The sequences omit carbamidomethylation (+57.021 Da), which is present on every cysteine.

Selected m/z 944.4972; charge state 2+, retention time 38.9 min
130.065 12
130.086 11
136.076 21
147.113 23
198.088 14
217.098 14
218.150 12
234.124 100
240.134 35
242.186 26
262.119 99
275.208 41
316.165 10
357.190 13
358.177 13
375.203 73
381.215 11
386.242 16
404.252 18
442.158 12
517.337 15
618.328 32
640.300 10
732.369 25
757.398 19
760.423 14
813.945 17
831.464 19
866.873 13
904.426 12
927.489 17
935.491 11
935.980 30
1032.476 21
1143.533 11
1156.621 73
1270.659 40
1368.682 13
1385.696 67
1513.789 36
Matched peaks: y1-NH3 (130.086), y1 (147.113), a2 (234.124), internal-LK (242.186), b2 (262.119), y2 (275.208), b3-H2O (357.190), b3-NH3 (358.177), b3 (375.203), y3-H2O (386.242), y3 (404.252), internal-DNPD (442.158), y4 (517.337), b5 (618.328), internal-PDLANE (640.300), b6 (732.369), y13++ (757.398), y6 (760.423), y14++ (813.945), y7 (831.464), p-H2O++ (935.491), p-NH3++ (935.980), y10 (1156.621), y11 (1270.659), y12-NH3 (1368.682), y12 (1385.696), y13 (1513.789)
Peptide matches:
* NFLKDNPDLANEIEKK [99%]
Calculated monoisotopic mass: 1886.9738 Da | Precursor error: +3.2 ppm | Explained intensity: 81% | Bond coverage: 11 of 15 | Species: Streptomyces peucetius | Neutral mass: 1886.980 Da | Residues the ladder does not order: N1-F2, P7-L9, N11-E12

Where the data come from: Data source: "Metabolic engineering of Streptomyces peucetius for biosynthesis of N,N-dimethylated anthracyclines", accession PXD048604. The sample under study is from Streptomyces peucetius subsp. caesius. Proteins were subjected to digestion with trypsin. The instrument in this experiment was Q Exactive HF; ions were fragmented by HCD.